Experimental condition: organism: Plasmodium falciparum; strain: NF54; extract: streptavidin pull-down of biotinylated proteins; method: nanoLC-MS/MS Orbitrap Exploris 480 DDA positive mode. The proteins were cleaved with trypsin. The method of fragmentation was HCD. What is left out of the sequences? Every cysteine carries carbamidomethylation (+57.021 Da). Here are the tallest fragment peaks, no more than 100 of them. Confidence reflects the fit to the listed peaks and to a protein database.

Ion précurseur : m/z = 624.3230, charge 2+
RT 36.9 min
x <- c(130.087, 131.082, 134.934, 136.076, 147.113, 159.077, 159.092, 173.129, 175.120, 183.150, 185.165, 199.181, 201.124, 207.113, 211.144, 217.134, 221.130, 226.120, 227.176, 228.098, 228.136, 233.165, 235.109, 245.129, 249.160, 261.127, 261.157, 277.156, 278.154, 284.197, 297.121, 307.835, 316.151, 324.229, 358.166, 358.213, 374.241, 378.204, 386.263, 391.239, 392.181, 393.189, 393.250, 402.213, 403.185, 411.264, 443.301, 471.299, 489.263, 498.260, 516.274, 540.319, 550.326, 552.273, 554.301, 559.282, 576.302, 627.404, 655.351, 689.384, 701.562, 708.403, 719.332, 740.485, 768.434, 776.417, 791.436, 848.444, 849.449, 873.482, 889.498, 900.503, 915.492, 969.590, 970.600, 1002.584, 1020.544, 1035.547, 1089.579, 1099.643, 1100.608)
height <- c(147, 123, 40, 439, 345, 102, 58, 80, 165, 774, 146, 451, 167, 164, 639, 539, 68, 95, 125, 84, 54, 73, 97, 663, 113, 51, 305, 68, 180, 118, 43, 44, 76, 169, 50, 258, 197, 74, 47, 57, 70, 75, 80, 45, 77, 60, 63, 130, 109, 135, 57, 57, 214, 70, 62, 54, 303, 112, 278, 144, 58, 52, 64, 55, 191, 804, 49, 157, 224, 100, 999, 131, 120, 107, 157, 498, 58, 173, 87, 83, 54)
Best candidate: GTSSFITYLMK
ID confidence: secure
Competing matches: none found
Mods: none
Precursor error: +3.8 ppm
Neutral mass: 1246.631 Da
Order taken from the database: G1-T2
Annotated peaks: 130.087: y1-NH3 | 131.082: a2 | 136.076: immonium Y | 147.113: y1 | 159.077: b2 | 228.098: b3-H2O | 261.127: y2-NH3 | 278.154: y2 | 391.239: y3 | 554.301: y4 | 655.351: y5 | 768.434: y6 | 915.492: y7 | 1089.579: y9